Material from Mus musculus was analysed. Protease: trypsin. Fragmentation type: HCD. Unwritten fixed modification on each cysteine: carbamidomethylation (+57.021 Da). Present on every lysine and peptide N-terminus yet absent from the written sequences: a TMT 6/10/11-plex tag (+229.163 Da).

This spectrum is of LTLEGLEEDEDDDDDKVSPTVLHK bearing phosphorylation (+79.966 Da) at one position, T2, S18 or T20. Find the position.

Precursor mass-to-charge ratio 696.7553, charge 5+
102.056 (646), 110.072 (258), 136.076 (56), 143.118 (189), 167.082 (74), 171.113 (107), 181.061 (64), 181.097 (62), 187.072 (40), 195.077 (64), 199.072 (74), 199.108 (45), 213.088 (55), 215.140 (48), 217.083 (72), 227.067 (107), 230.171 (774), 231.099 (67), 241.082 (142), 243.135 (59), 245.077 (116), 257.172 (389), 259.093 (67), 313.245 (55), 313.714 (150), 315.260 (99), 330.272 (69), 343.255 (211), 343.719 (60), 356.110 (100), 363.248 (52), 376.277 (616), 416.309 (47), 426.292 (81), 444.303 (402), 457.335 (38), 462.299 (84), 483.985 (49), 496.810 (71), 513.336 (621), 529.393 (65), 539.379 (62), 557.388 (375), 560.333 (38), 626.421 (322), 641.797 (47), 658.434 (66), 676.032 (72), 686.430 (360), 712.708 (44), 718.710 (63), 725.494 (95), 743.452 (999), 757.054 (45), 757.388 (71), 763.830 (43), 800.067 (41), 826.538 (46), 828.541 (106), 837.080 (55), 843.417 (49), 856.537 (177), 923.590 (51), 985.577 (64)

It is S18, and not T20, that fits y6++ at 462.299, y5 at 826.538 and y6 at 923.590. S18 fits b2 at 444.303, b3 at 557.388 and b5 at 743.452; the alternative, T2, fails to. Site: S18. Peptide: LTLEGLEEDEDDDDDKVS(+79.97)PTVLHK.

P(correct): 99%
Fragment ions:
mz,ion
102.056,Imm-E
110.072,Imm-H
143.118,int GL-CO
171.113,int GL
181.097,int PT-H2O
187.072,int EG
199.108,int PT
215.140,int TL
217.083,int ED-CO
227.067,int ED-H2O
230.171,tag ion
231.099,int EE-CO
241.082,int EE-H2O
243.135,int LE
245.077,int ED
257.172,y2++
259.093,int EE
313.714,y3++
315.260,a1
343.255,b1
363.248,y4++
376.277,y1
416.309,a2
426.292,b2-H2O
444.303,b2
457.335,int KV
462.299,y6++
496.810,y7-H3PO4++
513.336,y2
529.393,a3
539.379,b3-H2O
557.388,b3
626.421,y3
658.434,a4
686.430,b4
725.494,y4
743.452,b5
826.538,y5
828.541,a6
856.537,b6
923.590,y6
985.577,b7